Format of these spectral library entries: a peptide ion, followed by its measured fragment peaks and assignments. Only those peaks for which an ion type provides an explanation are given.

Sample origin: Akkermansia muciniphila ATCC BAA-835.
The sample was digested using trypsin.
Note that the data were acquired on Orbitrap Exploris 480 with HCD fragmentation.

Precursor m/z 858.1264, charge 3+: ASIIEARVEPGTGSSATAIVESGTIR
BEGIN PEAKS
159.076 (405) = b2
173.092 (343) = int(AT)
175.119 (705) = y1
254.150 (1885) = b3-H2O
272.160 (792) = b3
313.150 (468) = int(PGTG)
385.246 (526) = b4
389.251 (391) = y3
400.183 (451) = int(PGTGS)
446.272 (1467) = y4
533.304 (2837) = y5
612.834 (344) = b12^2
632.337 (345) = b13-H2O^2
662.347 (4716) = y6
675.851 (366) = b14-H2O^2
684.857 (382) = b14^2
719.372 (596) = b15-H2O^2
741.425 (749) = b7
754.886 (579) = b16-H2O^2
761.415 (8012) = y7
793.412 (732) = y17-H2O^2
802.417 (1576) = y17^2
805.412 (866) = b17-H2O^2
814.419 (619) = b17^2
840.500 (1175) = b8
840.934 (1113) = b18-H2O^2
849.939 (563) = b18^2
874.500 (6235) = y8
941.542 (564) = a9
945.537 (4040) = y9
969.537 (9999) = b9
1030.047 (519) = y21^2
1046.585 (4118) = y10
1085.564 (445) = y22-H2O^2
1094.572 (992) = y22^2
1117.622 (1260) = y11
1123.612 (739) = b11
1142.109 (378) = y23-H2O^2
1142.600 (581) = y23-NH3^2
1151.108 (821) = y23^2
1204.655 (790) = y12
1224.662 (889) = b12
1281.679 (666) = b13
1348.704 (409) = y14
1368.714 (642) = b14
1526.788 (364) = b16
END PEAKS
Posterior probability: 0.99